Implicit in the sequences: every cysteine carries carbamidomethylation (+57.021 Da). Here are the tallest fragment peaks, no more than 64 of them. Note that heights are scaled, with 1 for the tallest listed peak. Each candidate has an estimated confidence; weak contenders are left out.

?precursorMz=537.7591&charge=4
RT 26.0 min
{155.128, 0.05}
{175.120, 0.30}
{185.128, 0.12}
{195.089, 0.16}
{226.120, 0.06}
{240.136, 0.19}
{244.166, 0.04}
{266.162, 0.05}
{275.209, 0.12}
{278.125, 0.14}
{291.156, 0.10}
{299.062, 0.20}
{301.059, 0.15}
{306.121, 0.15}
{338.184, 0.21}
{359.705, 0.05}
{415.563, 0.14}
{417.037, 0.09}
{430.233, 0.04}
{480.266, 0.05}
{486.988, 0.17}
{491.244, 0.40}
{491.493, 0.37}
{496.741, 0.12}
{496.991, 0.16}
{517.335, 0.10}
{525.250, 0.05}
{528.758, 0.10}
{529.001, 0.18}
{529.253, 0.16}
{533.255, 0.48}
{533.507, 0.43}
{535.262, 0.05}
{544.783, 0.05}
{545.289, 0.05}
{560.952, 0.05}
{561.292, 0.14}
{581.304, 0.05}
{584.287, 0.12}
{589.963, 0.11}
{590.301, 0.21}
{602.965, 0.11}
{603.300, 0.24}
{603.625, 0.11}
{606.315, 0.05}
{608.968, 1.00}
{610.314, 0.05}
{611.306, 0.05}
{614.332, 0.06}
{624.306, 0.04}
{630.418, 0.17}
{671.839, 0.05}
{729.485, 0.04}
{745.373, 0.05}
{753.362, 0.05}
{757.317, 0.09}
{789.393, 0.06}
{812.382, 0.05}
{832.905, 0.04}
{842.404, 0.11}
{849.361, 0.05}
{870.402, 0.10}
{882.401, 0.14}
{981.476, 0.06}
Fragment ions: 608.968 is y_15(3+); 533.255 is parent-18(4+); 533.507 is parent-17(4+); 491.244 is y_16(4+); 491.493 is y_16(4+) M+1; 175.120 is y_1; 590.301 is y_14(3+) M+1; 306.121 is b_3-18; 561.292 is y_4; 415.563 is y_9(3+); 589.963 is y_14(3+); 981.476 is y_16(2+); 614.332 is y_9-17(2+); 671.839 is y_10-17(2+); 480.266 is y_7(2+); 545.289 is y_8(2+) M+1; 745.373 is y_11-17(2+); 560.952 is y_13(3+); 544.783 is y_8(2+)
Candidate sequences:
1. EGHGSSSFDRELEREKER: firm, 99%
Chemical formula: C87H138N30O34
Theoretical neutral mass: 2146.9992 Da
Error: +3.8 ppm
From protein: Pre-mRNA-splicing factor 38B (PRPF38B, Q5VTL8)
Protein positions: 284-301
Species: Homo sapiens
Observed mass: 2147.007 Da

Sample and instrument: The sample was sourced from Homo sapiens. Recorded for this sample: material: cultured colon cancer cells; method: Q Exactive LC-MS/MS. Digested with trypsin. Peptides were fragmented with HCD.